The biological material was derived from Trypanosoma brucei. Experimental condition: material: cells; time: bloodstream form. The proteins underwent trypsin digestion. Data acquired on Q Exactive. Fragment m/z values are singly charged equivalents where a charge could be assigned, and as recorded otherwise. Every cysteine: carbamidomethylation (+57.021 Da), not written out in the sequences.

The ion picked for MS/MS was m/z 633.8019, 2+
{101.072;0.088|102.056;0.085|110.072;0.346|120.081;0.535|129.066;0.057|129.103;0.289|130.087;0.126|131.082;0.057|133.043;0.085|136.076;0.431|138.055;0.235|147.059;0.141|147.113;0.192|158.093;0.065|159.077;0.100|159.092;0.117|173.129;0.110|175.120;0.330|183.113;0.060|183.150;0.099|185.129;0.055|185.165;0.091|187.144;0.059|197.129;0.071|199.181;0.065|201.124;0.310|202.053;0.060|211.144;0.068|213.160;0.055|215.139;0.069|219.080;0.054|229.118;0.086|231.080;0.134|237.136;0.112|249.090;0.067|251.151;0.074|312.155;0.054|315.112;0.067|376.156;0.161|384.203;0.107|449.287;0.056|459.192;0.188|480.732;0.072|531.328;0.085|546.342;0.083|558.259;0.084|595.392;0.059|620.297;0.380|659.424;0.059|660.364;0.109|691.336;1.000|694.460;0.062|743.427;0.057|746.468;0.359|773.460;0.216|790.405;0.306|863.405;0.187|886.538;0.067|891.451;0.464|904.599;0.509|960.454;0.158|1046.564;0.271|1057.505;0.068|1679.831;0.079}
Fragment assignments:
691.34,y6
891.45,y8
620.30,y5
175.12,y1
201.12,a2
790.41,y7
459.19,b4-H2O
376.16,b3
159.09,Imm-W
229.12,b2
558.26,b5-H2O
158.09,y1-NH3
312.16,b3-CH4SO
Matches:
* DLM(ox)TVAGAMWR: almost certain
PTMs: oxidation on M3 | Matched intensity: 34% | Backbone bonds with an ion: 6 of 10 | From protein: Protein kinase A regulatory subunit (Tb11.02.2210, Q385V6) | Protein positions: 251-261 | Measured neutral mass: 1265.589 Da